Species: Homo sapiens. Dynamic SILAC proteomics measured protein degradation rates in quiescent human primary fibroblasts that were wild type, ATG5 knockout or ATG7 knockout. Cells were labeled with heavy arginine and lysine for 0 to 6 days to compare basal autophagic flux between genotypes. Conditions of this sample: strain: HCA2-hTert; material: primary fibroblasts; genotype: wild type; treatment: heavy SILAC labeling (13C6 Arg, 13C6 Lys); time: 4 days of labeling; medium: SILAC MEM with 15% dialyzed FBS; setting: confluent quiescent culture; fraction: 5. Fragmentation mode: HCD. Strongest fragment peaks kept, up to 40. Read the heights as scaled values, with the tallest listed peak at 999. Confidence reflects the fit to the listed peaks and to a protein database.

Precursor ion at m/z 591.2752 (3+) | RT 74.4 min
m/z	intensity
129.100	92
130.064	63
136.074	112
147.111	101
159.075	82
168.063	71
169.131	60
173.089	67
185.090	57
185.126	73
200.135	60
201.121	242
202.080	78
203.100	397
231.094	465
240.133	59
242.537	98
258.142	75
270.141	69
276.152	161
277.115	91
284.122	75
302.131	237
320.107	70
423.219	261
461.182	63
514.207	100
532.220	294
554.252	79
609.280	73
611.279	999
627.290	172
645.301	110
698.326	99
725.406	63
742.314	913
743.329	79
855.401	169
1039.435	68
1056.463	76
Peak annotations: y1-H2O at 129.100, y2-NH3^2+ at 130.064, y1 at 147.111, internal AS at 159.075, internal AL at 185.126, internal SN at 202.080, a2 at 203.100, b2 at 231.094, y2-H2O at 258.142, y2 at 276.152, internal FE at 277.115, internal TEA-H2O at 284.122, internal TEA at 302.131, internal MGM at 320.107, y3 at 423.219, b4 at 461.182, b5-H2O at 514.207, b5 at 532.220, y4 at 554.252, y5 at 611.279, b6-H2O at 627.290, b6 at 645.301, b7-H2O at 698.326, y6 at 742.314, y7 at 855.401, y9 at 1056.463
Leading candidate: TETEALASNLMGMFEK
Posterior probability: 0.99
Theoretical neutral mass: 1770.8168 Da
Precursor mass error: -7.4 ppm
From protein: Rab GDP dissociation inhibitor alpha (GDI1, P31150)
Location: 122-137
Protein's organism: Homo sapiens
Neutral mass: 1770.804 Da